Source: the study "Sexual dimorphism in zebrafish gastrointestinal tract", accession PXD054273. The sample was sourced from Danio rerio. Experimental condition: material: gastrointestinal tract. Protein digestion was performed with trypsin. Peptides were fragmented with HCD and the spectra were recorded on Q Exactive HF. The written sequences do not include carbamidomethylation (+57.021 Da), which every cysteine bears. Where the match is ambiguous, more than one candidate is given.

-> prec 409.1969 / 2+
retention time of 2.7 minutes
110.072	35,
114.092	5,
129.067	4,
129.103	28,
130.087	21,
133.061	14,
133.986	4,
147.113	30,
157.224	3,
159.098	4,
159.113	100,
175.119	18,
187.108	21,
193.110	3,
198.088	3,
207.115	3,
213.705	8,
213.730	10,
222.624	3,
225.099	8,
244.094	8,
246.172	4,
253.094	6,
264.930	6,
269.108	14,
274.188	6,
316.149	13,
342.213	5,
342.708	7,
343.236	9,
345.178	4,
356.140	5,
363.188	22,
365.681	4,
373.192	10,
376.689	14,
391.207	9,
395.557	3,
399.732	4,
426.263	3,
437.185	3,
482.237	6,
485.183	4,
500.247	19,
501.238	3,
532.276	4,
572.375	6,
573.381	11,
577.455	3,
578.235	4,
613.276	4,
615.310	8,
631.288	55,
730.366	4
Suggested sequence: SVMHSEK
Confidence: firm
Modifications: none; Calculated mass: 816.3800 Da; Precursor error: -0.9 ppm; Matched intensity: 64%; Bonds covered: 5 of 6; Measured neutral mass: 816.379 Da
Assigned peaks: 110.07 imm. H, 129.10 y1-18, 130.09 y1-17, 147.11 y1, 159.11 a2, 187.11 b2, 225.10 int(HS), 269.11 int(MH), 316.15 y5^2+, 345.18 y3-18, 356.14 int(MHS), 363.19 y3, 365.68 y6^2+, 482.24 y4-18, 485.18 int(MHSE), 500.25 y4, 613.28 y5-18, 631.29 y5